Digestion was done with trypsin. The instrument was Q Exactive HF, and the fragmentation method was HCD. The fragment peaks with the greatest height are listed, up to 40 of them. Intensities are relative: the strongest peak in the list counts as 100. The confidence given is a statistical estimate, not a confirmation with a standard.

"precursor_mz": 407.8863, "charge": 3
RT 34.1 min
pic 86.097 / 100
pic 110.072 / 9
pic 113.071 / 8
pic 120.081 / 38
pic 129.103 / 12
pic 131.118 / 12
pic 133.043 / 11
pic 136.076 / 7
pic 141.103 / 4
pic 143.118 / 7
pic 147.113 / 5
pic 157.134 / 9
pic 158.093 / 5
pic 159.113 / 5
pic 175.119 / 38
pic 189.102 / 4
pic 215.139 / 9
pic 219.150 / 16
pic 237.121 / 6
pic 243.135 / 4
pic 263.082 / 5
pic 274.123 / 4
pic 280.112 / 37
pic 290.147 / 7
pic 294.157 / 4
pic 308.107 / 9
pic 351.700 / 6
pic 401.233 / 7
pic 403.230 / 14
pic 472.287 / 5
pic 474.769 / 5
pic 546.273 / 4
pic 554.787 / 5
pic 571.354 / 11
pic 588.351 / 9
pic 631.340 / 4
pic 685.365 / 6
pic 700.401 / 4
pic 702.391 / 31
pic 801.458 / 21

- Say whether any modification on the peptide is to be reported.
  The answer is yes: carbamidomethylation on C2 and carbamidomethylation on K6.

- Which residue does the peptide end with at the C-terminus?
  R, arginine.

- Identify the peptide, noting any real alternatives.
  IC(+57.02)FVNK(+57.02)LDR
ID confidence: very likely

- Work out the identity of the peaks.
  86.097 (imm(L/I)), 120.081 (imm(F)), 133.043 (imm(C(cam))), 158.093 (y1-NH3), 175.119 (y1), 274.123 (b2), 280.112 (int. C(+57.02)F-CO), 290.147 (y2), 308.107 (int. C(+57.02)F), 351.700 (y5++), 401.233 (y6++), 403.230 (y3), 474.769 (y7++), 546.273 (y8-NH3++), 554.787 (y8++), 588.351 (y4), 685.365 (y5-NH3), 702.391 (y5), 801.458 (y6)

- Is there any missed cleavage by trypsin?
  Missed cleavages: none.